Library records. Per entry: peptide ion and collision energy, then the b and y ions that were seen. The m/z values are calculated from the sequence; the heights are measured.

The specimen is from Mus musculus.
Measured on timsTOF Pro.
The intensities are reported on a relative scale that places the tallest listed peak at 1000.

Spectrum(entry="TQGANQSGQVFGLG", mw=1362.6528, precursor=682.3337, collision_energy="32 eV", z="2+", mz=np.array([393.213, 492.282, 872.386, 971.454, 600.274, 472.215, 744.327, 687.306, 358.172, 892.452, 764.394, 1006.495, 677.362, 620.340]), intensity=np.array([1000, 814, 789, 789, 756, 724, 660, 526, 487, 385, 301, 282, 122, 58]), ion=["y4", "y5", "b9", "b10", "b6", "b5", "b8", "b7", "b4", "y9", "y8", "y10", "y7", "y6"])

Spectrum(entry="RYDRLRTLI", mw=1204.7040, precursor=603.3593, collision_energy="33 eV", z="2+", mz=np.array([502.335, 615.419, 1049.610, 704.384, 771.520, 435.199, 591.300]), intensity=np.array([1000, 880, 772, 663, 554, 424, 380]), ion=["y4", "y5", "y8", "b5", "y6", "b3", "b4"])

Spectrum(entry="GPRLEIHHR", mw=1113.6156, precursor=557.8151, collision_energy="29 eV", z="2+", mz=np.array([803.452, 804.448, 940.511, 312.178, 960.549, 562.321, 553.309, 449.237, 691.363, 666.393]), intensity=np.array([1000, 939, 735, 673, 592, 490, 357, 326, 326, 235]), ion=["b7", "y6", "b8", "y2", "y7", "y4", "b5", "y3", "y5", "b6"])

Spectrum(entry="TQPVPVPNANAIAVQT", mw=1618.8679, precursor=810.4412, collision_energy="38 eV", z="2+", mz=np.array([426.235, 622.356, 523.287, 719.409, 998.527, 602.351, 347.193, 787.431, 716.394, 418.230, 833.452, 1089.569]), intensity=np.array([1000, 923, 769, 744, 705, 692, 667, 513, 474, 372, 333, 295]), ion=["b4", "b6", "b5", "b7", "y10", "y6", "y3", "y8", "y7", "y4", "b8", "b11"])

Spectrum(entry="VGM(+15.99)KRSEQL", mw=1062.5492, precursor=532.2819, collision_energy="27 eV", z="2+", mz=np.array([476.235, 304.133, 632.336, 432.228, 760.431, 964.488, 675.361, 804.403, 932.462]), intensity=np.array([1000, 687, 415, 390, 381, 271, 220, 178, 76]), ion=["y4", "b3", "y5", "b4", "y6", "y8", "b6", "b7", "b8"])

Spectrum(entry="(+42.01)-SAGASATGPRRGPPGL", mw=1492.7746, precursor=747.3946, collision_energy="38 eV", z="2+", mz=np.array([329.146, 416.178, 383.229, 645.284, 898.438, 1007.574, 440.250, 596.352, 588.262, 1054.539]), intensity=np.array([1000, 696, 478, 424, 402, 380, 359, 283, 239, 130]), ion=["b4", "b5", "y4", "b8", "b10", "y10", "y5", "y6", "b7", "b11"])

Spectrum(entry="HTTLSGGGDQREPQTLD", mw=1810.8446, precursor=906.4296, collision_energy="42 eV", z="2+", mz=np.array([340.162, 453.246, 573.288, 826.369, 702.330, 597.299, 858.432, 986.490, 540.278]), intensity=np.array([1000, 556, 556, 535, 495, 475, 364, 344, 333]), ion=["b3", "b4", "y5", "b9", "y6", "b6", "y7", "y8", "b5"])